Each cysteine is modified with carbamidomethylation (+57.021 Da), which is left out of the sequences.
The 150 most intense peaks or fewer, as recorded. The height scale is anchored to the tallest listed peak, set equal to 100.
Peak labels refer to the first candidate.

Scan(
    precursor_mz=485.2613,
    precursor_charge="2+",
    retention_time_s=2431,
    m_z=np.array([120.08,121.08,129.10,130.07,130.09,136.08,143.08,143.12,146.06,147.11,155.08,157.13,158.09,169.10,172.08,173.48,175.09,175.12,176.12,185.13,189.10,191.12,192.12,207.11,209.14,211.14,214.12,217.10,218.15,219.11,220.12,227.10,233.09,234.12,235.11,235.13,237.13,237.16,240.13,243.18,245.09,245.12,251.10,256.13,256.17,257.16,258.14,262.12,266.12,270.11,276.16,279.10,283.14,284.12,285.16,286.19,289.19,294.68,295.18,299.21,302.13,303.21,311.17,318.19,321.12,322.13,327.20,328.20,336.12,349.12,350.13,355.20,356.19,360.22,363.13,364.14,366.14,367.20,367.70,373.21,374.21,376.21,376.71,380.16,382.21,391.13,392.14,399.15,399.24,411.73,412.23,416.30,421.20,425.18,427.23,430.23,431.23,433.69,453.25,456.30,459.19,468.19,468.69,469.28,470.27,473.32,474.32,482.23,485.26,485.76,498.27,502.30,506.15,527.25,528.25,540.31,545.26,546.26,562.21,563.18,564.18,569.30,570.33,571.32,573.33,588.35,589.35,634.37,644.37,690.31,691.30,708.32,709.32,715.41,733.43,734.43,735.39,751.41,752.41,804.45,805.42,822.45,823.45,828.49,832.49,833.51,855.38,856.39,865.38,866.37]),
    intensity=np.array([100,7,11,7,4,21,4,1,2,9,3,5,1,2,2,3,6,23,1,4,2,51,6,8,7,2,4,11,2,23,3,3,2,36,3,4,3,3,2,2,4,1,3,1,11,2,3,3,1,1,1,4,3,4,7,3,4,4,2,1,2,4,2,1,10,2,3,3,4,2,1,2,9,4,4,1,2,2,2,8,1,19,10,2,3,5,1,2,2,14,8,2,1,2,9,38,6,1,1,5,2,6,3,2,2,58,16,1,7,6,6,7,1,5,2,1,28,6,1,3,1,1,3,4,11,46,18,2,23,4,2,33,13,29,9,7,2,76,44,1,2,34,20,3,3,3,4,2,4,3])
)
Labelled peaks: [(175.12, "y1 +R"), (303.21, "y2 +K"), (416.30, "y3 +L"), (473.32, "y4 +G"), (237.16, "y4++"), (588.35, "y5 +D"), (294.68, "y5++"), (751.41, "y6 +Y"), (376.21, "y6++"), (822.45, "y7 +A"), (411.73, "y7++"), (219.11, "b2 +FA"), (158.09, "y1-NH3"), (286.19, "y2-NH3"), (456.30, "y4-NH3"), (570.33, "y5-H2O"), (571.32, "y5-NH3"), (367.20, "y6-H2O++"), (805.42, "y7-NH3"), (191.12, "a2"), (485.26, "parent++"), (207.11, "int AY-CO"), (235.11, "int AY"), (251.10, "int YD-CO"), (279.10, "int YD"), (299.21, "int GLK"), (336.12, "int YDG"), (350.13, "int AYD"), (120.08, "F immonium"), (136.08, "Y immonium"), (121.08, "F immonium 13C"), (176.12, "y1 13C"), (192.12, "a2 13C"), (220.12, "b2 13C"), (295.18, "y5++ 13C"), (367.70, "y6-H2O++ 13C"), (376.71, "y6++ 13C"), (412.23, "y7++ 13C"), (474.32, "y4 13C"), (485.76, "parent++ 13C"), (589.35, "y5 13C"), (752.41, "y6 13C"), (823.45, "y7 13C")]
Peptide call: FAYDGLKR
Certainty: confident
Formula: C45H68N12O12
Mass error: +0.1 ppm
Intensity explained: 55%
Cleavages seen: 7 of 7
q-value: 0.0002
Observed mass: 968.508 Da
Stretches of unproven order: none
Probably co-isolated: AAIAAAAAAAAK (2+), giving b2 143.08, y1 147.11, y2 218.15, b3 256.17, y3 289.19, b4 327.20, y4 360.22, b6 469.28, y6 502.30, b7 540.31, y7 573.33, y8 644.37, y9 715.41, y10 828.49

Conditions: The sample comes from Mus musculus. For digestion, trypsin was used. Instrument: Orbitrap Fusion.